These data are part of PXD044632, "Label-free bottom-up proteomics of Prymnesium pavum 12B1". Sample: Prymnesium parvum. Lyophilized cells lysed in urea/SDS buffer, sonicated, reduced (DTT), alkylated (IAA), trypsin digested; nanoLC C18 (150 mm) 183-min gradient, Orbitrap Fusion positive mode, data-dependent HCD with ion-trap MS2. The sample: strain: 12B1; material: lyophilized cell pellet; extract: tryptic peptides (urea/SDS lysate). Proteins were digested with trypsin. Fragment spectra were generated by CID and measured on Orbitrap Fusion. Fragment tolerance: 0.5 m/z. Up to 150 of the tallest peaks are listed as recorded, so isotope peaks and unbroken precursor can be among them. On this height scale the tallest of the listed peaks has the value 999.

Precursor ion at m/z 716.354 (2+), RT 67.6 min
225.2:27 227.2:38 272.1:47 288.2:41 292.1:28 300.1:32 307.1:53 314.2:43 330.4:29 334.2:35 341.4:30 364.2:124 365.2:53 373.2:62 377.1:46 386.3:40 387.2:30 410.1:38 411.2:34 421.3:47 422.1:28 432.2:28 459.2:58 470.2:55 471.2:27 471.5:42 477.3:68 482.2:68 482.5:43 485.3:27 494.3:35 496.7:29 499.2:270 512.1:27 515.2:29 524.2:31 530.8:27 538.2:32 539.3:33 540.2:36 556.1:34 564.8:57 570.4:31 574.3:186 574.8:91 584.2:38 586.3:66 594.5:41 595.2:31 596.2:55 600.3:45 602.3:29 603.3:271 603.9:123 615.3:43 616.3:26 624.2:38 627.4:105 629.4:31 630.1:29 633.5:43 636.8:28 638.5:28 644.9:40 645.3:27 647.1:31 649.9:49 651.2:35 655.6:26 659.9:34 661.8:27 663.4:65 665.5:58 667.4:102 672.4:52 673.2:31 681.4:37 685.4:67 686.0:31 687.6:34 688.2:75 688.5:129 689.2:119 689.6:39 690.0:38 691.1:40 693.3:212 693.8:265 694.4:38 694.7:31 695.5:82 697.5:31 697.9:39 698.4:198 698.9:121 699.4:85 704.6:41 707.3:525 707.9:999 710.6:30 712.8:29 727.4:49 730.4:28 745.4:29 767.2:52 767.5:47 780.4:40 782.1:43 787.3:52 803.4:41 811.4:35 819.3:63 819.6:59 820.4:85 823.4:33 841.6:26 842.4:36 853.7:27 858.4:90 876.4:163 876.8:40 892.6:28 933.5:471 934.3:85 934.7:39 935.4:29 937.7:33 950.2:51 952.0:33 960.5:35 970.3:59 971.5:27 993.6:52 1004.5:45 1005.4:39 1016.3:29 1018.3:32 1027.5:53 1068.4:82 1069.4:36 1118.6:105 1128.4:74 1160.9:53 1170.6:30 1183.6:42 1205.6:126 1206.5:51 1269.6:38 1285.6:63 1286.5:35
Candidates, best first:
1. LISNAGGMNPLGC(cam)K 99%
PTMs: carbamidomethylation on C13
Formula: C59H102N18O19S2
Calculated monoisotopic mass: 1430.7010 Da
Share of listed intensity explained: 31%
Bond coverage: 11 of 13
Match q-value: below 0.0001
Precursor neutral mass: 1430.693 Da
Stretches of unproven order: G7-M8
Labelled peaks: 307.1 y2; 364.2 y3; 477.3 y4; 574.3 y5; 688.5 y6; 876.4 y8; 933.5 y9; 1004.5 y10; 1118.6 y11; 1205.6 y12; 603.3 y12(2+); 227.2 b2; 314.2 b3; 499.2 b5; 858.4 b9; 1068.4 b11; 1285.6 b13; 539.3 b6-NH3; 727.4 b8-NH3; 707.3 p-H2O(2+); 934.3 y9 isotope; 1069.4 b11 isotope; 1206.5 y12 isotope; 1286.5 b13 isotope